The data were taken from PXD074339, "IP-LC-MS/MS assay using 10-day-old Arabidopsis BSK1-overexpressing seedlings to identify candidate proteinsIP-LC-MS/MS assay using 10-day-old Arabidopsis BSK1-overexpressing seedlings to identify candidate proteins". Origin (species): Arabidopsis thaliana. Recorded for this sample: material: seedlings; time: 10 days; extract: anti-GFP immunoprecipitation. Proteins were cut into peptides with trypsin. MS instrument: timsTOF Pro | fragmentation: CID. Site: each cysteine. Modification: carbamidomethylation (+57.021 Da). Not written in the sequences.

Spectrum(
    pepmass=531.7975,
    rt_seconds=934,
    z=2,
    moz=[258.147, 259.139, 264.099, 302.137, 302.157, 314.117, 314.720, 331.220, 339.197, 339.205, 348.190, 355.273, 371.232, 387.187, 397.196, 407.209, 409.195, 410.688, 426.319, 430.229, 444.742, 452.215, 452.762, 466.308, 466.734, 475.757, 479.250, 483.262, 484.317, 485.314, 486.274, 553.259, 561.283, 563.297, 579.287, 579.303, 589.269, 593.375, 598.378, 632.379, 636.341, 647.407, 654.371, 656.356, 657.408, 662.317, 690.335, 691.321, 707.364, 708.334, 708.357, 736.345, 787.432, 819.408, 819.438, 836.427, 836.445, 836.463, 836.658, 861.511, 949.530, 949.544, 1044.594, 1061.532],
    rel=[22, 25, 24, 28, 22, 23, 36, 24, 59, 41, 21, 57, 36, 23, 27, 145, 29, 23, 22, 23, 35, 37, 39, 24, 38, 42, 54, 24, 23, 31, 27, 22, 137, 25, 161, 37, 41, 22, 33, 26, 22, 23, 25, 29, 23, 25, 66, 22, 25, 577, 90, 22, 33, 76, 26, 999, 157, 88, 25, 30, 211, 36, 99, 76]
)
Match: LLKETAMEK 0.98
Modified residues: none; Elemental formula: C46H83N11O15S; Theoretical neutral mass: 1061.5791 Da; Mass error: +1.3 ppm; Matched intensity: 44%; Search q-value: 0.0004; Neutral mass: 1061.580 Da; Residues the ladder does not order: T5-K9
Matched peaks: 258.147 = y_2-H2O; 302.137 = internal ETA; 355.273 = b_3; 371.232 = internal LKE; 466.308 = b_4-H2O; 484.317 = b_4; 579.287 = y_5; 708.334 = y_6; 836.427 = y_7